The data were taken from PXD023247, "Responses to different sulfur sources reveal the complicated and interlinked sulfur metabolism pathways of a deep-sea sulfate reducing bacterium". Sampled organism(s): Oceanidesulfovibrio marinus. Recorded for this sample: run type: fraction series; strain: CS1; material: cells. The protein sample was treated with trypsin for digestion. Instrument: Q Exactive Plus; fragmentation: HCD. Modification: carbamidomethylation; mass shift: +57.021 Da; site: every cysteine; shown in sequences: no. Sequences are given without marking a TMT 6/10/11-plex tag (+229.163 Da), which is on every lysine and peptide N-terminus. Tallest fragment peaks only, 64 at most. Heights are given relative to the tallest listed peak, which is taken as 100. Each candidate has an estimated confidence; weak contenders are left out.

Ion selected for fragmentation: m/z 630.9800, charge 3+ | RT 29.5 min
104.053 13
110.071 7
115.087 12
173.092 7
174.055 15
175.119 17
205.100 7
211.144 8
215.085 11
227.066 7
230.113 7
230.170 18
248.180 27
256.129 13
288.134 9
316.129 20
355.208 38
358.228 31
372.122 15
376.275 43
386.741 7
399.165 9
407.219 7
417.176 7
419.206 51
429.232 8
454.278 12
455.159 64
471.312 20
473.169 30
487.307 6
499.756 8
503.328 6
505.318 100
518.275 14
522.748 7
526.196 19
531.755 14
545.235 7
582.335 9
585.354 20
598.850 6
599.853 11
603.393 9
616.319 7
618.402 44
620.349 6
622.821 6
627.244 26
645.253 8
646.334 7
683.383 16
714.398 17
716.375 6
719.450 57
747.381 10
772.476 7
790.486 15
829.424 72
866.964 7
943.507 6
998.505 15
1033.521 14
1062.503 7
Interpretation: QLNEDPW[Dioxidation]TQVPM[Oxidation]R [fairly confident]
Modifications: dioxidation on W7 and oxidation on M12
Theoretical neutral mass: 1889.9145 Da
Share of listed intensity explained: 39%
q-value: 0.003
Protein match: Small ribosomal subunit protein bS1 (DQK91_03295, A0A6P1ZKT8)
Position in protein: 451-463
Neutral mass: 1889.918 Da
Explained peaks:
104.053 13 M immonium
110.071 7 unknown
115.087 12 unknown
173.092 7 unknown
174.055 15 unknown
175.119 17 y1
205.100 7 unknown
211.144 8 unknown
215.085 11 unknown
227.066 7 unknown
230.113 7 unknown
230.170 18 intact tag
248.180 27 unknown
256.129 13 unknown
288.134 9 unknown
316.129 20 unknown
355.208 38 y3-CH4SO
358.228 31 b1
372.122 15 unknown
376.275 43 unknown
386.741 7 unknown
399.165 9 internal-PW[Dioxidation]T-H2O
407.219 7 unknown
417.176 7 internal-PW[Dioxidation]T
419.206 51 y3
429.232 8 unknown
454.278 12 y4-CH4SO
455.159 64 unknown
471.312 20 b2
473.169 30 unknown
487.307 6 unknown
499.756 8 y8-CH4SO^2
503.328 6 unknown
505.318 100 unknown
518.275 14 y4
522.748 7 y8-H2O^2
526.196 19 unknown
531.755 14 y8^2
545.235 7 internal-PW[Dioxidation]TQ
582.335 9 y5-CH4SO
585.354 20 b3
598.850 6 unknown
599.853 11 unknown
603.393 9 unknown
616.319 7 unknown
618.402 44 unknown
620.349 6 unknown
622.821 6 unknown
627.244 26 unknown
645.253 8 unknown
646.334 7 y5
683.383 16 y6-CH4SO
714.398 17 b4
716.375 6 unknown
719.450 57 unknown
747.381 10 y6
772.476 7 unknown
790.486 15 unknown
829.424 72 b5
866.964 7 unknown
943.507 6 unknown
998.505 15 y8-CH4SO
1033.521 14 unknown
1062.503 7 y8